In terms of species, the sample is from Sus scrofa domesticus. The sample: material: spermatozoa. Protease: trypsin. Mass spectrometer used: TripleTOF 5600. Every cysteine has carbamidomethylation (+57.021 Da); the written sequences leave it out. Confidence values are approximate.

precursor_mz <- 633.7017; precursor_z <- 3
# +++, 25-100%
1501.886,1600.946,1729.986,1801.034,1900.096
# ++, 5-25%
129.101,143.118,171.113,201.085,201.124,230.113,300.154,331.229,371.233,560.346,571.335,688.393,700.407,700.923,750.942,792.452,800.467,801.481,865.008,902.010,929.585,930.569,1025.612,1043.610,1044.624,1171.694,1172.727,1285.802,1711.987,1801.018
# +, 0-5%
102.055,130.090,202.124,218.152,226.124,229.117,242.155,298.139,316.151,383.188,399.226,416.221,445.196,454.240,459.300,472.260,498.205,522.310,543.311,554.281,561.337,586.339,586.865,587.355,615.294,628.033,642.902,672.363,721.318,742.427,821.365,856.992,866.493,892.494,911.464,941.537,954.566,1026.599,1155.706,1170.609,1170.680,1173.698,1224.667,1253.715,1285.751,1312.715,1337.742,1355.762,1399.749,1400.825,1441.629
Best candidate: VAEVTDIKNKLQTQLAK, probability 99%
Calculated monoisotopic mass: 1898.0837 Da
Precursor mass error: -0.2 ppm
Bond coverage: 14 of 16
Observed mass: 1898.083 Da
Order taken from the database: V1-A2, A16-K17
Identified fragments: y2+ +AK at 218.152, y3+ +L at 331.229, y4+ +Q at 459.300, y5+ +T at 560.346, y6+ +Q at 688.393, y7+ +L at 801.481, y8+ +K at 929.585, y9+ +N at 1043.610, y9++ at 522.310, y10+ +K at 1171.694, y11++ +I at 642.902, y12++ +D at 700.407, y13++ +T at 750.942, y14++ +V at 800.467, y15++ +E at 865.008, b2+ +VA at 171.113, b3+ +E at 300.154, b4+ +V at 399.226, b6+ +TD at 615.294, y1-H2O+ at 129.101, y2-NH3+ at 201.124, y5-NH3+ at 543.311, y9-H2O+ at 1025.612, y9-NH3+ at 1026.599, y13-NH3++ at 742.427, y15-NH3+ at 1711.987, a2+ at 143.118, precursor-NH3+++ at 628.033, int. VTD-H2O at 298.139, int. VTD at 316.151, immonium E at 102.055